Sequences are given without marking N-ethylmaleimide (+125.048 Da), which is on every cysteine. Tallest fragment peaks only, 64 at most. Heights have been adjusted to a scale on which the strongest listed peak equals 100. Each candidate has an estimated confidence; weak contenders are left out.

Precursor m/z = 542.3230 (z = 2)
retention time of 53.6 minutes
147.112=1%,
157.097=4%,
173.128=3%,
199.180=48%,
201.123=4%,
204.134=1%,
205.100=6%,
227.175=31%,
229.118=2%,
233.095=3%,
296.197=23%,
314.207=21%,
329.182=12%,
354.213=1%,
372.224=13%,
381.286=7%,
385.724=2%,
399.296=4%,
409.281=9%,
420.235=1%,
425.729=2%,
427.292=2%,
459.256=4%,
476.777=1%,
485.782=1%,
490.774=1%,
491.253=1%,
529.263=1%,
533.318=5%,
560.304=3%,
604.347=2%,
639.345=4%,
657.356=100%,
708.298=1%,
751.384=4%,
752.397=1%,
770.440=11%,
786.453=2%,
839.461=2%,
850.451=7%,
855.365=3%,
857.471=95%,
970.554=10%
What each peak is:
y_1	147.112
y_2	204.134
y_4	372.224
y_5	459.256
y_6	560.304
y_7	657.356
y_7 2+	329.182
y_8	770.440
y_8 2+	385.724
y_9	857.471
y_10	970.554
y_10 2+	485.782
b_2	227.175
b_3	314.207
b_4	427.292
y_4-H2O	354.213
y_7-H2O	639.345
y_9-H2O	839.461
y_9-H2O 2+	420.235
y_10-H2O 2+	476.777
b_3-H2O	296.197
b_4-H2O	409.281
a_2	199.180
a_4	399.296
parent-H2O 2+	533.318
internal LS-CO	173.128
internal LS	201.123
Candidate sequences:
1. ILSLPTSPAGK | confident, 99%
Modified residues: none
Theoretical neutral mass: 1082.6336 Da
Mass error: -1.9 ppm
Taxon: Rhodotorula toruloides
Order not fixed by the main ion series: P8-A9

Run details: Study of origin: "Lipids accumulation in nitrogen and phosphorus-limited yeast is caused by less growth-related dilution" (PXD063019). Species listed for the study: Yarrowia lipolytica and Rhodotorula toruloides. Sample conditions: strain: IFO0880; material: cells; method: label-free data-dependent acquisition, Orbitrap Fusion Lumos. The peptides come from proteins digested with trypsin. Frag. method: HCD.